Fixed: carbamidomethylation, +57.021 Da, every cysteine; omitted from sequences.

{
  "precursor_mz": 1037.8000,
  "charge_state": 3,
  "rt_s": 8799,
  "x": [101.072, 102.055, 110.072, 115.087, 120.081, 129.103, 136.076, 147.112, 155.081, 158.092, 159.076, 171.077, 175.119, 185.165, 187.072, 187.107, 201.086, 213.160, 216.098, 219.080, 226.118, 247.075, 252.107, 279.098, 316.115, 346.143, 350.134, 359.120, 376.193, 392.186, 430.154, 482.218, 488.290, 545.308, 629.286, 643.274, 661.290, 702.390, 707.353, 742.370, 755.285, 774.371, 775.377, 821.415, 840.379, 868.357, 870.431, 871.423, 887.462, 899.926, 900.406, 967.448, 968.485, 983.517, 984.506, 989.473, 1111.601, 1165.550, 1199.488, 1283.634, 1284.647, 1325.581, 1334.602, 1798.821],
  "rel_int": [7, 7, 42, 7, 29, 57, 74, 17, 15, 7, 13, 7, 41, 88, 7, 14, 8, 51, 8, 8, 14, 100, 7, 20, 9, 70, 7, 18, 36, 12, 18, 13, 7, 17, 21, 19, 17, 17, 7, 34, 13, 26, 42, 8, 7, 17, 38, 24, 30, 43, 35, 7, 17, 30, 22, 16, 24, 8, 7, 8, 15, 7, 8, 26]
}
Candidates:
1. MDVVGTGQCHNIPCEEGDKLQLFCFR at M+1 (confidence 0.55)
2. MDVVGTGQCHN[+0.9840]IPCEEGDKLQLFCFR (confidence 0.20)
3. MDVVGTGQ[+0.9840]CHNIPCEEGDKLQLFCFR (confidence 0.10)
4. none of these (confidence 0.15)
From protein: Gamma-interferon-inducible protein 16 (IFI16, Q16666); Residues: 343-368; Precursor neutral mass: 3110.378 Da (M+1 peak)
Explained peaks (top candidate): 101.072 [immonium Q], 102.055 [immonium E], 110.072 [immonium H], 120.081 [immonium F], 158.092 [y1-NH3], 175.119 [y1], 216.098 [int. GTG], 219.080 [a2], 247.075 [b2], 316.115 [int. EEG], 346.143 [b3], 482.218 [y3], 629.286 [y4], 742.370 [y5], 870.431 [y6], 899.926 [y14²⁺], 983.517 [y7], 1111.601 [y8], 1199.488 [b11], 1798.821 [y14]

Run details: The material is from Homo sapiens. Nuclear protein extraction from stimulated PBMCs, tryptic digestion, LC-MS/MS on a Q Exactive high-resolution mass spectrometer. The sample: material: peripheral blood mononuclear cells; treatment: inflammatory stimulation; extract: nuclear proteins; method: Q Exactive LC-MS/MS. Digestion protease: trypsin. Frag. method: HCD.